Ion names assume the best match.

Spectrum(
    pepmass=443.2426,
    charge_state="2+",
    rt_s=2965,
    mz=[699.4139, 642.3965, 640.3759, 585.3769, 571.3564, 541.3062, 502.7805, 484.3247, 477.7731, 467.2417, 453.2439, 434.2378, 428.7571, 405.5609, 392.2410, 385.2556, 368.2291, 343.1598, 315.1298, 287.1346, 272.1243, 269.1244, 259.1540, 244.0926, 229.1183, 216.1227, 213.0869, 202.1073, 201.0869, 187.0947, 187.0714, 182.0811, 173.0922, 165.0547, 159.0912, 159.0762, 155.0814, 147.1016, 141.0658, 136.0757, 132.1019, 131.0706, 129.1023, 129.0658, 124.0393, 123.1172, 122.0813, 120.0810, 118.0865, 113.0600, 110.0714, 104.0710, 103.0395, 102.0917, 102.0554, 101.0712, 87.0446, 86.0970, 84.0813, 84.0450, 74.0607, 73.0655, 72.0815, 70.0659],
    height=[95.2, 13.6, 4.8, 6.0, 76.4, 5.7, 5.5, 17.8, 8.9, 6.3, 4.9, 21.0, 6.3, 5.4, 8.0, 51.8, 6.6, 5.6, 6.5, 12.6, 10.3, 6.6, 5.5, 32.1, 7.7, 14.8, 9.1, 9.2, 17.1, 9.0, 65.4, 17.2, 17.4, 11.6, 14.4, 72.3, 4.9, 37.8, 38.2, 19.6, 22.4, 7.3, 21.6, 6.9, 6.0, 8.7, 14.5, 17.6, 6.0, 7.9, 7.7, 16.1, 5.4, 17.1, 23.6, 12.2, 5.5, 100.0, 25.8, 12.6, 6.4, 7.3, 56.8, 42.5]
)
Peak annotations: imm. P = 70.0659; imm. V = 72.0815; imm. E-H2O = 84.0450; imm. L/I = 86.0970; GA-CO internal = 101.0712; imm. E = 102.0554; GA internal = 129.0658; y1 = 132.1019; a2 = 159.0762; b2 = 187.0714; b3 = 244.0926; a4 = 287.1346; b4 = 315.1298; y3-NH3 = 368.2291; y3 = 385.2556; precursor-H2O++ = 434.2378; y4 = 484.3247; y5 = 571.3564; y6 = 642.3965; y7 = 699.4139
Ranking:
1) GEGASVPRL (high, 99%)
Modified residues: none
Molecular formula: C37H64N12O13
Theoretical neutral mass: 884.4716 Da
Error: -1.1 ppm
Taxon: Homo sapiens
Measured neutral mass: 884.471 Da
Stretches of unproven order: G1-E2, P7-R8

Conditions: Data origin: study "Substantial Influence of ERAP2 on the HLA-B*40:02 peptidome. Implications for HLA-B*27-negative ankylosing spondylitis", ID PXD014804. Taxonomy: Homo sapiens. Sample conditions: strain: HMy2.C1R transfected with HLA-B*40:02; material: B lymphoblastoid cells; extract: HLA class I-bound peptides (W6/32 immunoaffinity, acid elution). Protease: none. MS/MS on Q Exactive, fragmentation by HCD.